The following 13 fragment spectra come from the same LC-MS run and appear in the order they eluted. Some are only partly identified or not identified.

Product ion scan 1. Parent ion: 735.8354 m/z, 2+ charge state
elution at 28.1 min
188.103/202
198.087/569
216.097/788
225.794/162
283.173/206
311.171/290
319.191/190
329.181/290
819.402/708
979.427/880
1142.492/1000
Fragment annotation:
819.402: y10+
979.427: y11+
1142.492: y12+
216.097: b2+
329.181: b3+
198.087: b2-H2O+
311.171: b3-H2O+
188.103: a2+
Possible peptides: {"NTIYC(cam)GGSGNGATAK": "90%"}

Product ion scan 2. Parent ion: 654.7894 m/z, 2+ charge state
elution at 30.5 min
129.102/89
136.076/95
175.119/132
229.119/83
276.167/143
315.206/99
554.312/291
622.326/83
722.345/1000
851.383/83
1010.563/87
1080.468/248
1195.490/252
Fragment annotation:
175.119: y1+
276.167: y2+
722.345: y6+
851.383: y7+
1080.468: y9+
1195.490: y10+
229.119: b2+
136.076: imm(Y)
Possible peptides: {"IDNDEPYGETR": "99%"}

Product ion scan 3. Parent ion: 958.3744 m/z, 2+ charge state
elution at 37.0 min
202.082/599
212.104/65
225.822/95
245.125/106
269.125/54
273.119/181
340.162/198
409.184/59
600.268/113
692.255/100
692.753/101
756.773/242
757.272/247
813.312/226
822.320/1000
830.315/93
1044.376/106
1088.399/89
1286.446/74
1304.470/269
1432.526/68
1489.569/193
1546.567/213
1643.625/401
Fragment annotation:
600.268: y5+
830.315: y7+
1088.399: y9+
1304.470: y11+
1432.526: y13+
1489.569: y14+
1546.567: y15+
1643.625: y16+
822.320: y16++
202.082: b3+
273.119: b4+
1286.446: y11-H2O+
813.312: y16-H2O++
409.184: b6-H2O+
245.125: a4+
212.104: int PGG
269.125: int PGGG
340.162: int PGGGA
Possible peptides: {"SGGAPGGGASEEEDDSHDEL": "90%"}

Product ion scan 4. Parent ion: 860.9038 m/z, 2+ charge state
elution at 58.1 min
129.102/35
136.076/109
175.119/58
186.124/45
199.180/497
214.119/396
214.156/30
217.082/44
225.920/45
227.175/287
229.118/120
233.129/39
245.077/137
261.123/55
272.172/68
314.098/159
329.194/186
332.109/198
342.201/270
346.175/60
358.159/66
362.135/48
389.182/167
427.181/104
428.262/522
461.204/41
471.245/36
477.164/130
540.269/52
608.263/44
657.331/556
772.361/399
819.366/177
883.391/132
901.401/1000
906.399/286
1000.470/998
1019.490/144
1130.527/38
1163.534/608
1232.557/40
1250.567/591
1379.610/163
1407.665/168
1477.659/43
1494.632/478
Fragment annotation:
175.119: y1+
272.172: y2+
329.194: y3+
428.262: y4+
657.331: y7+
772.361: y8+
901.401: y9+
1000.470: y10+
1163.534: y11+
1250.567: y12+
1379.610: y13+
1494.632: y14+
227.175: b2+
342.201: b3+
471.245: b4+
883.391: y9-H2O+
1232.557: y12-H2O+
540.269: b5-H2O+
199.180: a2+
217.082: int ES
229.118: int LD
245.077: int DE
314.098: int DES-H2O
332.109: int DES
358.159: int LDE
136.076: imm(Y)
Possible peptides: {"LLDESYVEDGGDVGPR": "99%"}

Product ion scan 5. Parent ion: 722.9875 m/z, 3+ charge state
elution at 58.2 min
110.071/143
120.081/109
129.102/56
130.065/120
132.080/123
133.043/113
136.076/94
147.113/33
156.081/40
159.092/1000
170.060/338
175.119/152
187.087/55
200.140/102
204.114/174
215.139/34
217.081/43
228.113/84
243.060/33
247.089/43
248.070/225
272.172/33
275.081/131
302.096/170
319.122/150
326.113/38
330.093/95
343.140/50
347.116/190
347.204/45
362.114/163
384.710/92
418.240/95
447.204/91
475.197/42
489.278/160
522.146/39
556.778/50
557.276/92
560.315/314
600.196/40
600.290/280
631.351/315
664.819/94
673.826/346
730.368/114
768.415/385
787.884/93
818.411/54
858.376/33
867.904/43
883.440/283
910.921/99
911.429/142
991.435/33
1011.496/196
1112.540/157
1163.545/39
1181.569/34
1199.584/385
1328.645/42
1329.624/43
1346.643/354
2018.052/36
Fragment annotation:
175.119: y1+
347.204: y3+
418.240: y4+
489.278: y5+
560.315: y6+
631.351: y7+
768.415: y8+
384.710: y8++
883.440: y9+
1011.496: y10+
1112.540: y11+
556.778: y11++
1199.584: y12+
600.290: y12++
1346.643: y13+
673.826: y13++
730.368: y14++
910.921: y17++
347.116: b2+
1181.569: y12-H2O+
1328.645: y13-H2O+
1329.624: y13-NH3+
664.819: y13-H2O++
319.122: a2+
248.070: int C(cam)S
275.081: int C(cam)N
362.114: int SC(cam)N
475.197: int SC(cam)NI
522.146: int C(cam)SC(cam)N
110.071: imm(H)
120.081: imm(F)
133.043: imm(C(cam))
159.092: imm(W)
911.429: y17++ iso1
Possible peptides: {"WC(cam)SC(cam)NIFSTQDHAAAATAR": "99%"}

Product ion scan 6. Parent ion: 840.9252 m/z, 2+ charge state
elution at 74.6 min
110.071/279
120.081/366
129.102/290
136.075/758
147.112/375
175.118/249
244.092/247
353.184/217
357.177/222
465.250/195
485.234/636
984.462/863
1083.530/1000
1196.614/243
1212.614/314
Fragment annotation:
147.112: y1+
984.462: y8+
1083.530: y9+
1196.614: y10+
357.177: b3+
485.234: b4+
129.102: y1-H2O+
244.092: int DQ
136.075: imm(Y)
Possible peptides: {"LDQQIVGC(cam)YVQMVK": "90%"}

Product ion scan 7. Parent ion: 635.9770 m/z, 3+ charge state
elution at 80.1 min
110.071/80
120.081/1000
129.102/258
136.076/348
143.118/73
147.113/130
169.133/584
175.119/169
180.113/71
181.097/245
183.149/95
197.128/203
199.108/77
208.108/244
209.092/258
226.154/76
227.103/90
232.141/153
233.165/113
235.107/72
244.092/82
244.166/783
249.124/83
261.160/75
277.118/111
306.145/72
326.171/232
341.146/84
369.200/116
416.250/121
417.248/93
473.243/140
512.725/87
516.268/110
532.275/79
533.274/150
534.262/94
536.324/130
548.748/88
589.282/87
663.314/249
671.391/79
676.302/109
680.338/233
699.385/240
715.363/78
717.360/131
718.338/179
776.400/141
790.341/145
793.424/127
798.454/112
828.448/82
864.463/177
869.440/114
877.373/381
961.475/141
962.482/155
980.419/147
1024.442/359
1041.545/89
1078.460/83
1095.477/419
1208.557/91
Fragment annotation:
175.119: y1+
232.141: y2+
369.200: y3+
516.268: y4+
676.302: y5+
790.341: y6+
877.373: y7+
1024.442: y8+
512.725: y8++
1095.477: y9+
1208.557: y10+
1078.460: y9-NH3+
208.108: b2-H2O+
209.092: b2-NH3+
306.145: b3-NH3+
533.274: b5-H2O+
534.262: b5-NH3+
680.338: b6-H2O+
793.424: b7-H2O+
864.463: b8-H2O+
169.133: int PV-CO
197.128: int PV
233.165: int FI-CO
235.107: int FS
249.124: int EF-CO
261.160: int FI
277.118: int EF
326.171: int PVE
473.243: int PVEF
110.071: imm(H)
120.081: imm(F)
Possible peptides: {"QPPVEFIAFSNC(cam)FHGR": "90%"}

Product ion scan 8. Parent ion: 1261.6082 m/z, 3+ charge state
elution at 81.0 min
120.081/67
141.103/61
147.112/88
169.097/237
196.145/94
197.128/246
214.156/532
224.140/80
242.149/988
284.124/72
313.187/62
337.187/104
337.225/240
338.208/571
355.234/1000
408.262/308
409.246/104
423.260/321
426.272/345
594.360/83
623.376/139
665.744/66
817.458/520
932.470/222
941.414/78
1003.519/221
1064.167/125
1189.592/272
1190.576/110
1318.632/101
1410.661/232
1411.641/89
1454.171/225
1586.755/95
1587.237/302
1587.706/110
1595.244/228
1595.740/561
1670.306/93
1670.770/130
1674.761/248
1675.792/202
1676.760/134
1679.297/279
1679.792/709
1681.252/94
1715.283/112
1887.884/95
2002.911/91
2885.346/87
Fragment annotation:
147.112: y1+
423.260: y3+
623.376: y5+
817.458: y7+
1003.519: y9+
1189.592: y11+
1318.632: y12+
1674.761: y15+
1887.884: y17+
2002.911: y18+
1595.244: y30++
1679.297: y32++
242.149: b2+
355.234: b3+
426.272: b4+
594.360: b6+
1670.770: y32-NH3++
224.140: b2-H2O+
337.225: b3-H2O+
338.208: b3-NH3+
408.262: b4-H2O+
409.246: b4-NH3+
214.156: a2+
141.103: int AP-CO
169.097: int AP
284.124: int PAD
337.187: int APAP
120.081: imm(F)
1595.740: y30++ iso1
1679.792: y32++ iso1
Possible peptides: {"QLLAPAPADSPALSSDFVDNVNNQEGEADGHSIYIK": "90%"}

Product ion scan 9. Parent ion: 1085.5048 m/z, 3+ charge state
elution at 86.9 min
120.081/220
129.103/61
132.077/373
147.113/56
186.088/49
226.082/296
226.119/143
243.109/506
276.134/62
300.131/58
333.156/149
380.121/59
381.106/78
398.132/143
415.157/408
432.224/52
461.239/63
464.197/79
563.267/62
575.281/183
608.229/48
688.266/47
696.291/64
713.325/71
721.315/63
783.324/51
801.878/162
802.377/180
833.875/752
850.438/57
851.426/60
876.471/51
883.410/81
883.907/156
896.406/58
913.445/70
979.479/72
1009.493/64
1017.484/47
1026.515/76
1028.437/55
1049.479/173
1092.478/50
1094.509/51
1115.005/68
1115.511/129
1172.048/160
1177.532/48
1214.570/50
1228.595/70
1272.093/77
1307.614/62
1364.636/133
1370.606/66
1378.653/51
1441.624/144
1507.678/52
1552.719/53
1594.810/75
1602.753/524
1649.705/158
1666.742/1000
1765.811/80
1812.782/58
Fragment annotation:
147.113: y1+
461.239: y4+
575.281: y5+
850.438: y7+
979.479: y8+
1094.509: y9+
1370.606: y11+
1441.624: y12+
721.315: y12++
1666.742: y14+
833.875: y14++
1765.811: y15+
883.410: y15++
1049.479: y18++
1115.005: y19++
243.109: b2+
300.131: b3+
415.157: b4+
713.325: b7+
913.445: b9+
1026.515: b10+
1214.570: b12+
129.103: y1-H2O+
1602.753: y14-CH4SO+
1649.705: y14-NH3+
801.878: y14-CH4SO++
1017.484: y18-CH4SO++
226.082: b2-NH3+
398.132: b4-NH3+
696.291: b7-NH3+
783.324: b8-NH3+
896.406: b9-NH3+
1009.493: b10-NH3+
186.088: int QG
226.119: int PQ
276.134: int FQ
333.156: int GFQ
432.224: int GFQV
464.197: int MGFQ
688.266: int PQAEM(ox)D
120.081: imm(F)
802.377: y14-CH4SO++ iso1
883.907: y15++ iso1
1115.511: y19++ iso1
Possible peptides: {"NQGDINASLLMGFQVPQAEM(ox)DEFKNQADK": "99%"}

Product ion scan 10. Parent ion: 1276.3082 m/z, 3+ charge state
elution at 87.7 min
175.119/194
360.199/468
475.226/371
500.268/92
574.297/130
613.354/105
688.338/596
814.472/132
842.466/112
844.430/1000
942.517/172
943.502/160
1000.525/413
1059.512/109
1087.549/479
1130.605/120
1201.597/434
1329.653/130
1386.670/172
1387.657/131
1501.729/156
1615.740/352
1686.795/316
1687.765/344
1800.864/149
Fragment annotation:
175.119: y1+
360.199: y3+
475.226: y4+
574.297: y5+
688.338: y6+
844.430: y8+
943.502: y9+
1000.525: y10+
1087.549: y11+
1201.597: y12+
1329.653: y14+
1386.670: y15+
1615.740: y17+
1686.795: y18+
500.268: b4+
613.354: b5+
942.517: b8+
Possible peptides: {"LKEEIVETIESLQGSNGSLLADNGGANSGVGVNVDANR": "90%"}

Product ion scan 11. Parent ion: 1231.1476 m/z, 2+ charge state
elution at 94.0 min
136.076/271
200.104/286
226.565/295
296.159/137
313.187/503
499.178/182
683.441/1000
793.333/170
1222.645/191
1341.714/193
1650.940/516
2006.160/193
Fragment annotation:
683.441: y6+
1341.714: y12+
1650.940: y15+
200.104: b2+
313.187: b3+
296.159: b3-NH3+
1222.645: prec-NH3++
136.076: imm(Y)
Possible peptides: {"QALYGYDPVLTEADLEPNIIVK": "60%"}

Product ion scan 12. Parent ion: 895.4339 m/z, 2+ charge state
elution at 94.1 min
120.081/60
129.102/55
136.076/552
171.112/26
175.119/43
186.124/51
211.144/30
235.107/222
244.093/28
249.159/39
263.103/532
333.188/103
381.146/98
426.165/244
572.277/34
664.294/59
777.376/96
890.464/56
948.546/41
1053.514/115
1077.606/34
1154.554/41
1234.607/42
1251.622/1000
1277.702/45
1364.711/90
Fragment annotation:
175.119: y1+
333.188: y3+
664.294: y6+
777.376: y7+
890.464: y8+
1053.514: y9+
1154.554: y10+
1251.622: y11+
1364.711: y12+
263.103: b2+
426.165: b3+
1234.607: y11-NH3+
235.107: a2+
211.144: int IP
120.081: imm(F)
136.076: imm(Y)
Possible peptides: {"DFYIPTYILSEDASR": "99%"}

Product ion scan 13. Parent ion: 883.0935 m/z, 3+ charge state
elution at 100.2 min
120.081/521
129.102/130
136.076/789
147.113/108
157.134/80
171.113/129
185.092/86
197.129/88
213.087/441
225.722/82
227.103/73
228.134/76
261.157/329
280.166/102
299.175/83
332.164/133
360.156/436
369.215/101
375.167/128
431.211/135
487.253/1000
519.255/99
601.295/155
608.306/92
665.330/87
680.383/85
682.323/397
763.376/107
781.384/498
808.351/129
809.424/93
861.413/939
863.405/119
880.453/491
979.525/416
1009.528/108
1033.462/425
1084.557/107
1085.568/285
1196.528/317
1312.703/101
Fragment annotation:
147.113: y1+
261.157: y2+
487.253: y4+
601.295: y5+
861.413: y7+
431.211: y7++
1033.462: y9+
1196.528: y10+
171.113: b2+
299.175: b4+
519.255: b6+
682.323: b7+
781.384: b8+
880.453: b9+
979.525: b10+
129.102: y1-H2O+
763.376: b8-H2O+
185.092: int PD-CO
197.129: int VP
213.087: int PD
227.103: int PE
360.156: int PDF
375.167: int PYN
120.081: imm(F)
136.076: imm(Y)
Possible peptides: {"VAAGGYYVVVPDFLYGDPYNPENK": "99%"}

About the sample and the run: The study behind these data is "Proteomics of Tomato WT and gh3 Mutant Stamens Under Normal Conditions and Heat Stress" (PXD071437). Biological source: Solanum lycopersicum. Proteomes of tomato Micro-Tom wild type and gh3 mutant stamens are compared. Stamens from 10 mm buds were sampled under normal conditions and after 5 days of heat stress. The design tests genotype and heat effects. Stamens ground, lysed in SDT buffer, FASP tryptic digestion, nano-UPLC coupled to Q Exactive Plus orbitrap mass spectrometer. Experimental condition: strain: Micro-Tom; material: stamens from 10 mm floral buds. The enzyme used for digestion was trypsin.